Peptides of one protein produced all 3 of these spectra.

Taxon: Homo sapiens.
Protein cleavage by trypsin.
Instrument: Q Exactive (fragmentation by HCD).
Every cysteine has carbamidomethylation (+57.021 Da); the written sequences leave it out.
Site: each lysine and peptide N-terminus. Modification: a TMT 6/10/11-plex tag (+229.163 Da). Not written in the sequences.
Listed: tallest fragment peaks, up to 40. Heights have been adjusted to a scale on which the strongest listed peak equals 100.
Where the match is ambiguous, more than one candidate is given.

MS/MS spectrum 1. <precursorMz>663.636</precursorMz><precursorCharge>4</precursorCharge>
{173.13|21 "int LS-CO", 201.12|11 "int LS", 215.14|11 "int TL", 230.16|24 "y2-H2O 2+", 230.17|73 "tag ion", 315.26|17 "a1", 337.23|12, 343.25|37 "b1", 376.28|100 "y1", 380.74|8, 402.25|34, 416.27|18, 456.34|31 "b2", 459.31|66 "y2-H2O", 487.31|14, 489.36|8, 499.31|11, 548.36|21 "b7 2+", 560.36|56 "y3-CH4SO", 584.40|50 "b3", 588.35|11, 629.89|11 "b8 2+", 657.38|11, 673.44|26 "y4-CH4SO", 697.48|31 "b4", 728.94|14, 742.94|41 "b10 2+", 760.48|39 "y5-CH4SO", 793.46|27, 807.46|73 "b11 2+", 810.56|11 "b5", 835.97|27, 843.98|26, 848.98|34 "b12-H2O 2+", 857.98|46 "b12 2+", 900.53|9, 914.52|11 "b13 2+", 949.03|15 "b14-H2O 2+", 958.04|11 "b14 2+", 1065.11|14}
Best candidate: LLQIIERYPEETLSLM[Oxidation]TK
Match confidence: 0.99
Alternatives: none

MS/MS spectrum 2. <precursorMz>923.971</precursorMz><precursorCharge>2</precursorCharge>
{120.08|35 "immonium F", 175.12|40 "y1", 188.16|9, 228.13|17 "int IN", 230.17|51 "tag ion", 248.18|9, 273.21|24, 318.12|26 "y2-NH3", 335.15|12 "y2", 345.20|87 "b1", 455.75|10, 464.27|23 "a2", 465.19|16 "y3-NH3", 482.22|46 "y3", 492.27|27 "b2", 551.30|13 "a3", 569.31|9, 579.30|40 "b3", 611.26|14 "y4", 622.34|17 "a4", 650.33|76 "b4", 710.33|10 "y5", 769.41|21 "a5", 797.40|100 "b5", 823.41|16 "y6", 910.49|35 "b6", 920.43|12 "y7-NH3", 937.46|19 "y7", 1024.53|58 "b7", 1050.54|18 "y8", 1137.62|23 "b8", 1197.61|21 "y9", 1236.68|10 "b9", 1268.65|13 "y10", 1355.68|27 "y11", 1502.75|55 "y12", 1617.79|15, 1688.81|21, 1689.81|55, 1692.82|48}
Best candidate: DFSAFINLVEFCR
Match confidence: 0.99
Alternatives: none

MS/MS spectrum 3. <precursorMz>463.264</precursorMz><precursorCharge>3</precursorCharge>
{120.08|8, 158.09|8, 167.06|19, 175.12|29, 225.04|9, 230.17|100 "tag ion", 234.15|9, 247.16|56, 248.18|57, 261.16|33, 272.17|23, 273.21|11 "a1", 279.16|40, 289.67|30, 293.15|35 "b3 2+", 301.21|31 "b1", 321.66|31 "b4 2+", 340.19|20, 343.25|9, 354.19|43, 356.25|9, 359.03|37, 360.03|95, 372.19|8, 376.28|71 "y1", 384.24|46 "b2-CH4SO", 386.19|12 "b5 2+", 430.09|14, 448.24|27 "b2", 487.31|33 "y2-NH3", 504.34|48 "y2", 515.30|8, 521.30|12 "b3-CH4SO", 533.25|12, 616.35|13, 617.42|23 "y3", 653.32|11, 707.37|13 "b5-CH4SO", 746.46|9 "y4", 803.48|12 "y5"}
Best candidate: AM[Oxidation]HGELQK
Match confidence: 0.99
Alternatives: none

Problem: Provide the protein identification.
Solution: DNA-dependent protein kinase catalytic subunit (PRKDC, P78527).